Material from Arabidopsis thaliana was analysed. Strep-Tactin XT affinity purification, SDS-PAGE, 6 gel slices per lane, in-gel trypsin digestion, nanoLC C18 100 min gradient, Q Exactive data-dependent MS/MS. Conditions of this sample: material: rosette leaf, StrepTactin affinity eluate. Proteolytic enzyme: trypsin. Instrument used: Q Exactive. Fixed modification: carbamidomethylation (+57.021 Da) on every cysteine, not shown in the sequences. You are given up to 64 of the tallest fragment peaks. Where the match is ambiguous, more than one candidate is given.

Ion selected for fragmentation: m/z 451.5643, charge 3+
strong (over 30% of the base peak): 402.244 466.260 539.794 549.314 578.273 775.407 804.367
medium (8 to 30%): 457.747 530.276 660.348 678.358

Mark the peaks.
y3+ 402.244, y4+ 549.314, y5+ 678.358, y6+ 775.407, y7++ 466.260, y8++ 539.794, b4+ 578.273, b6+ 804.367, y5-H2O+ 660.348, y7-NH3++ 457.747, internal-FRPE 530.276

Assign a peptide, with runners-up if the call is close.
[Gln->pyro-Glu]-QYFRPEFLNR
Conf.: near certain, 99%

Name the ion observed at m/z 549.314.
The signal at m/z 549.314 is annotated y4+: the last 4 residues (FLNR), charge 1+.

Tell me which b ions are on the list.
b4 and b6.

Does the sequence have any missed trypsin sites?
There are none.